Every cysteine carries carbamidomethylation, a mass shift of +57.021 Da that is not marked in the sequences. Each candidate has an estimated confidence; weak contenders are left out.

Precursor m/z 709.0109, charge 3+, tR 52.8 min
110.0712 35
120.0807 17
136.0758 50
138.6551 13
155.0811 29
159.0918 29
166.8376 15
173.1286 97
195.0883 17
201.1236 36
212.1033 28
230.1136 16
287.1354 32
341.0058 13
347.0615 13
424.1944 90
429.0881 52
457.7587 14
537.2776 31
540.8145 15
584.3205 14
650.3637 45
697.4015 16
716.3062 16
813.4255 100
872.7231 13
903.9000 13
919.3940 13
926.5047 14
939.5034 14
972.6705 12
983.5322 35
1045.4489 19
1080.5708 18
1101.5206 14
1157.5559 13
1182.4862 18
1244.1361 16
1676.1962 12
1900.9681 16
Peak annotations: {"imm. H": 110.0712, "imm. Y": 136.0758, "internal GP": 155.0811, "a2": 173.1286, "internal HG": 195.0883, "b2": 201.1236, "y2-H2O": 212.1033, "y2": 230.1136, "y3": 287.1354, "y4": 424.1944, "y5": 537.2776, "y6": 650.3637, "b7": 716.3062, "y7": 813.4255, "y8": 926.5047, "y9": 983.5322, "b13-NH3": 1182.4862}
Interpretation: SLGPNSCSANGPGLYLIHGPN (firm, 99%)
Mods: only the fixed ones | Calculated mass: 2124.0058 Da | Precursor mass error: +2.4 ppm | Share of listed intensity explained: 64% | Bond coverage: 10 of 20 | Taxon: Homo sapiens | Neutral mass: 2124.011 Da

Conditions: Sample origin: Homo sapiens. The sample: clinical group: histologically normal; time: adult; material: monocytes; extract: SDS-PAGE gel protein fractionation; method: gel fractionation, LTQ Orbitrap Velos; fraction: 23. For these spectra the fragmentation method was HCD.